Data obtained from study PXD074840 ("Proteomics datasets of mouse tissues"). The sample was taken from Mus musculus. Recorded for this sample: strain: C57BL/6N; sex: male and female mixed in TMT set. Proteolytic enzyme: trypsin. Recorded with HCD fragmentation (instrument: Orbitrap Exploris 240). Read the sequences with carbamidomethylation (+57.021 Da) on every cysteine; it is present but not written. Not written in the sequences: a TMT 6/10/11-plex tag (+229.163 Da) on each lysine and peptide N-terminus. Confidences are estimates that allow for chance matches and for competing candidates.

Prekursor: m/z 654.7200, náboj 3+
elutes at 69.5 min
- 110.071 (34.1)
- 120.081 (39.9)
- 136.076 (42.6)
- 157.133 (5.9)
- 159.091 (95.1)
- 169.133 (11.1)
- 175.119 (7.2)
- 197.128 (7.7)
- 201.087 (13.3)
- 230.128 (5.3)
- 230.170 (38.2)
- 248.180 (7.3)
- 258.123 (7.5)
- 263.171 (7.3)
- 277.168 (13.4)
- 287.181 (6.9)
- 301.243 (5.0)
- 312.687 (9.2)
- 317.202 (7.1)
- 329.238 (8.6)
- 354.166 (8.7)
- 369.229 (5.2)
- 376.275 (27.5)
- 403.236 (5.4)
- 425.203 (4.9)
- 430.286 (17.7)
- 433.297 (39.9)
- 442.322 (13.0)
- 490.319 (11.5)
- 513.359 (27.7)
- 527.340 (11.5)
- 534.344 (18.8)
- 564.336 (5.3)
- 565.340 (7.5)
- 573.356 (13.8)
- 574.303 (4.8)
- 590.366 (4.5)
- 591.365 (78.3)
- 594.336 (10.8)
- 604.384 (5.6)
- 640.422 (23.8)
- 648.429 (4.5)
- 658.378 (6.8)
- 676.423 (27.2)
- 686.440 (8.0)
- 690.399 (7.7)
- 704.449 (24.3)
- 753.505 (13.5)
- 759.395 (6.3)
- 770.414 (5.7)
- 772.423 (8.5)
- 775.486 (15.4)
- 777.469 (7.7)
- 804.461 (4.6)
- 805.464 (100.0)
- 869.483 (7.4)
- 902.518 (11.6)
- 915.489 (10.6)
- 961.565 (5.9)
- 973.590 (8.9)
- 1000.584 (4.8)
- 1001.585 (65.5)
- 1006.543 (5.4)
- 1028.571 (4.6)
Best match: VLAYEPVWAIGTGK (0.99)
Modifications: only the fixed ones; Calculated mass: 1961.1392 Da; Explained intensity: 67%; Cleavages seen: 13 of 13; From protein: Triosephosphate isomerase (Tpi1, P17751); Residues: 162-175; Organism: Mus musculus; Stretches of unproven order: none
Marked peaks: 376.275 y1, 433.297 y2, 534.344 y3, 591.365 y4, 704.449 y5, 775.486 y6, 961.565 y7, 329.238 b1, 442.322 b2, 513.359 b3, 676.423 b4, 805.464 b5, 902.518 b6, 1001.585 b7, 573.356 y4-18, 287.181 y4-18(2+), 686.440 y5-18, 301.243 a1, 648.429 a4, 777.469 a5, 973.590 a7, 169.133 int(PV-28), 197.128 int(PV), 230.128 int(WA-28), 258.123 int(WA), 136.076 imm(Y), 159.091 imm(W), 230.170 tag ion